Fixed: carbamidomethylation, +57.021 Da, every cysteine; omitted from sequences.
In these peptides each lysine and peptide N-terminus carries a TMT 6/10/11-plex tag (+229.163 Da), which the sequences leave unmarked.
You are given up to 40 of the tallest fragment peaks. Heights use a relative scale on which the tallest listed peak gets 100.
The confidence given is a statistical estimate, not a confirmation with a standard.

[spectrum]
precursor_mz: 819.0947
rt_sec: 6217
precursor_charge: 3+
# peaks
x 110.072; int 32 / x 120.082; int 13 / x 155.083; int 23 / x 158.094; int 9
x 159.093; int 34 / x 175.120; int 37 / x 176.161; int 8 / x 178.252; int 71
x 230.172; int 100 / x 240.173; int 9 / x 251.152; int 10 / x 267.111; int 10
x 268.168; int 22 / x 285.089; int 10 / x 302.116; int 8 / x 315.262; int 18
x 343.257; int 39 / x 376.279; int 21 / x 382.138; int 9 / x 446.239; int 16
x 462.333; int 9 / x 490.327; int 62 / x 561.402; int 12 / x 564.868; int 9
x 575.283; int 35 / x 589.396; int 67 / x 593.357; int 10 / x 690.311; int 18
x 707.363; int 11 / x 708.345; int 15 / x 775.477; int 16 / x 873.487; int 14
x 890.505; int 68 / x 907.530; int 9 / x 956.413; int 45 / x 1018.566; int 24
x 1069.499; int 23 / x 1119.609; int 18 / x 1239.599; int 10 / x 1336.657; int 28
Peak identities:
175.120: y1
446.239: y4
575.283: y5
690.311: y6
956.413: y8
1069.499: y9
1239.599: y11
1336.657: y12
343.257: b1
490.327: b2
589.396: b3
775.477: b4
890.505: b5
1018.566: b6
1119.609: b7
158.094: y1-NH3
315.262: a1
462.333: a2
561.402: a3
155.083: int(PG)
251.152: int(IH)
267.111: int(HE)
268.168: int(PGL)
302.116: int(WD)
382.138: int(HED)
110.072: imm. H
120.082: imm. F
159.093: imm. W
230.172: cleaved tag
Peptide candidates:
1. IFVWDQTPGLIHEDEAAER (almost certain)
Precursor mass error: +9.8 ppm | Intensity explained: 81% | Bond coverage: 14 of 18 | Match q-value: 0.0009 | Organism: Desulfitobacterium hafniense | Measured neutral mass: 2454.262 Da | Peptide ends: one end was not made by the enzyme | Order taken from the database: G9-L10, H12-E13, A16-E18

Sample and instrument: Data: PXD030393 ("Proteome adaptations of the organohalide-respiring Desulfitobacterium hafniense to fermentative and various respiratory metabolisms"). Biological source: Desulfitobacterium hafniense DCB-2. The enzyme used for digestion was trypsin. Data were collected with HCD fragmentation on Orbitrap Fusion Lumos.